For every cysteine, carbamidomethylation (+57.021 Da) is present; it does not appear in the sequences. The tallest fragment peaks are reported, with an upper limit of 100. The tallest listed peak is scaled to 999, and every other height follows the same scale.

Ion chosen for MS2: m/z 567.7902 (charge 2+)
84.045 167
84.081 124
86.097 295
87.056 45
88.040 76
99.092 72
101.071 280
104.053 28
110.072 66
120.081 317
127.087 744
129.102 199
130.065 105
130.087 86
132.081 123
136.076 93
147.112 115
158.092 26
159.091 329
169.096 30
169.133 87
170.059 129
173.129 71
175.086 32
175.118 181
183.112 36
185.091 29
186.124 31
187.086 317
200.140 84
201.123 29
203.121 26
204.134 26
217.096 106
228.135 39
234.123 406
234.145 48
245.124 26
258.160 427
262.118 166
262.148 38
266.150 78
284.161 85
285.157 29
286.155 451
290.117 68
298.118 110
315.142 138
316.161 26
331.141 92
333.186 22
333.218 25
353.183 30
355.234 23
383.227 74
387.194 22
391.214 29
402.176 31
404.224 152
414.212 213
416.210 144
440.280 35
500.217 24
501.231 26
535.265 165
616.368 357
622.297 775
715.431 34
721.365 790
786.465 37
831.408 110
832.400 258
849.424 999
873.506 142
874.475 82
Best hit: VWQVSMAASR, near certain, 99%
Chemical formula: C49H79N15O14S; Theoretical neutral mass: 1133.5652 Da; Intensity explained: 53%; Bonds covered: 8 of 9; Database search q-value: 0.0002; Measured neutral mass: 1133.566 Da; Order not fixed by the main ion series: V1-W2
Annotated peaks:
849.424 → y8
721.365 → y7
622.297 → y6
286.155 → b2
258.160 → a2
159.091 → imm(W)
101.071 → imm(Q)
832.400 → y8-NH3
414.212 → b3
175.118 → y1
84.045 → imm(Q-NH3)
535.265 → y5
404.224 → y4
416.210 → y8-H2O(2+)
315.142 → internal WQ
831.408 → y8-H2O
200.140 → internal QV-CO
290.117 → internal SMA
228.135 → internal QV
262.148 → y2
104.053 → imm(M)
158.092 → y1-NH3
245.124 → y2-NH3
316.161 → y3-NH3
387.194 → y4-NH3
333.186 → y3

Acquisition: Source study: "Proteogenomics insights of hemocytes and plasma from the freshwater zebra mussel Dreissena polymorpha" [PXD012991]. The analysed material came from Dreissena polymorpha. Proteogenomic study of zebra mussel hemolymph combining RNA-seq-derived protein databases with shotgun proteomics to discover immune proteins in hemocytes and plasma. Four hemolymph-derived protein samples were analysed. The proteins had been digested by trypsin. Spectrometer: Q Exactive.